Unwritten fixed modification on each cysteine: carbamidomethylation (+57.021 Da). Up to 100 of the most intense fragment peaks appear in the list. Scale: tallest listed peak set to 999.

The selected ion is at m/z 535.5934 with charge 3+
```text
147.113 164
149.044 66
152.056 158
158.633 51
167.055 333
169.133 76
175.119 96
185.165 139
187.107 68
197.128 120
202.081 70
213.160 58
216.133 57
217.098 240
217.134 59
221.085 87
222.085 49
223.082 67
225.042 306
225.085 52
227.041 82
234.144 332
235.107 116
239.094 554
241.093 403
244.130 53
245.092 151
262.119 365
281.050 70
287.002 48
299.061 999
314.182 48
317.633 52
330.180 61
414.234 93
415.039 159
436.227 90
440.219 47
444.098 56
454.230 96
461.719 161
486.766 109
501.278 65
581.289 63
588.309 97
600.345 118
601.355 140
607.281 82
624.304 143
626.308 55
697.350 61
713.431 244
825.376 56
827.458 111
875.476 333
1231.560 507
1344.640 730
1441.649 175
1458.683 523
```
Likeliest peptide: M[Oxidation]DLNCLEILNPEK, probability 90%
PTMs: oxidation on M1; Elemental formula: C67H113N17O24S2; Intensity explained: 14%; Bonds covered: 5 of 12; From protein: Phytanoyl-CoA hydroxylase-interacting protein-like C-terminal domain-containing protein (CELE_T10H4.4, O45775); Organism: Caenorhabditis elegans; Residues whose order the peaks leave open: M1-E7, P11-E12
Explained peaks:
147.113: y1
187.107: y3++
244.130: y4++
600.345: y5
713.431: y6
1441.649: b12-NH3
1458.683: b12

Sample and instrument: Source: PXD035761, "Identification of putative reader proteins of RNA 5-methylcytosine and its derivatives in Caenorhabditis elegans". Origin (species): Caenorhabditis elegans. Recorded for this sample: material: whole worm lysate, RNA bait pulldown; time: gravid adult; medium: NGM plates with E. coli HB101. Cleavage enzyme: trypsin. Instrument | Q Exactive. The software merged each recognised isotope cluster into one peak at charge 1.